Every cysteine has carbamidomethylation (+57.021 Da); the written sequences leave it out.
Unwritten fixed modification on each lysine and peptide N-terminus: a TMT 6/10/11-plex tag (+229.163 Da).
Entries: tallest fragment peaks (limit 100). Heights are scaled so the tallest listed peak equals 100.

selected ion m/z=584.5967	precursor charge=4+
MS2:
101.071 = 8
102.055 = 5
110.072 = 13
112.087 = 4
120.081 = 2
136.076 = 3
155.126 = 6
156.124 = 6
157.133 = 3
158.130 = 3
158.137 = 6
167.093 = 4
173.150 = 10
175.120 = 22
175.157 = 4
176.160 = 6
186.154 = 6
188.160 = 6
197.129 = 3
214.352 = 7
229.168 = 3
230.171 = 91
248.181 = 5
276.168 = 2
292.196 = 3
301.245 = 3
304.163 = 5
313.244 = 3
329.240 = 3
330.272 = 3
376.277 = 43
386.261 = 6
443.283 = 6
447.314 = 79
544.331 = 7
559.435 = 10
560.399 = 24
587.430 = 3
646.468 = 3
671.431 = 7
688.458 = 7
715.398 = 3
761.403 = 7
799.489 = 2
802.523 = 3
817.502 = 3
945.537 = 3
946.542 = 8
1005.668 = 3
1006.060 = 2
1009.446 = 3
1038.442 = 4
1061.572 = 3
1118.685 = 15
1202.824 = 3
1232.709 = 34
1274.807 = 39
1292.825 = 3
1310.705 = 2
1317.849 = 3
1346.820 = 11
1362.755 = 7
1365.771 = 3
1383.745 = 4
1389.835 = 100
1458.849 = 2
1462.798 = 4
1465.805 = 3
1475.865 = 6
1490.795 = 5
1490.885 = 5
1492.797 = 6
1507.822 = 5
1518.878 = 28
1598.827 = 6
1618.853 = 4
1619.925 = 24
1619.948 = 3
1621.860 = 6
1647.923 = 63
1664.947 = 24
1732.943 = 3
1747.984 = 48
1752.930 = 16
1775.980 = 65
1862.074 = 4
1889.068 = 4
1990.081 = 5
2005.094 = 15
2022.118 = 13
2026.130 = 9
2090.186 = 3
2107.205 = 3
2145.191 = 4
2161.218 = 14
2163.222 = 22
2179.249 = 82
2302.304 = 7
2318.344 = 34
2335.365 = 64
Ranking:
* KSQKDDEEQIAK	0.99
Modified residues: only the fixed ones
Molecular formula: C90[13C]16H179N21[15N]4O32
Monoisotopic mass: 2334.3566 Da
Matched intensity: 56%
Bonds covered: 9 of 11
Protein's organism: Homo sapiens
Residues whose order the peaks leave open: S2-Q3, K4-D5
Fragment matches: {"imm. Q": 101.071, "imm. E": 102.055, "cleaved tag": 230.171, "y(1)": 376.277, "y(2)": 447.314, "a(1)": 559.435, "y(3)": 560.399, "b(1)": 587.430, "a(2)": 646.468, "y(4)-NH3": 671.431, "y(4)": 688.458, "y(5)-H2O": 799.489, "b(3)": 802.523, "y(5)": 817.502, "y(6)": 946.542, "y(7)": 1061.572, "b(5)": 1274.807, "b(6)": 1389.835, "a(7)": 1490.885, "b(7)": 1518.878, "a(8)": 1619.925, "b(8)": 1647.923, "a(9)": 1747.984, "b(9)": 1775.980, "b(10)": 1889.068, "parent": 2335.365}

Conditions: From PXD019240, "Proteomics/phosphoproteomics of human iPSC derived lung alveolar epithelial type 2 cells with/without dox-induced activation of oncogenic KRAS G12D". The sample was obtained from Homo sapiens. The sample: strain: iPSC line with NKX2-1 GFP and SFTPC tdTomato reporters; material: iPSC-derived alveolar epithelial type 2 cells; genotype: doxycycline-inducible KRAS G12D in AAVS1; extract: whole proteome; tmt mix: doxycycline vs vehicle. enzyme=trypsin. The spectra were recorded on Q Exactive HF-X. The software merged each recognised isotope cluster into one peak at charge 1.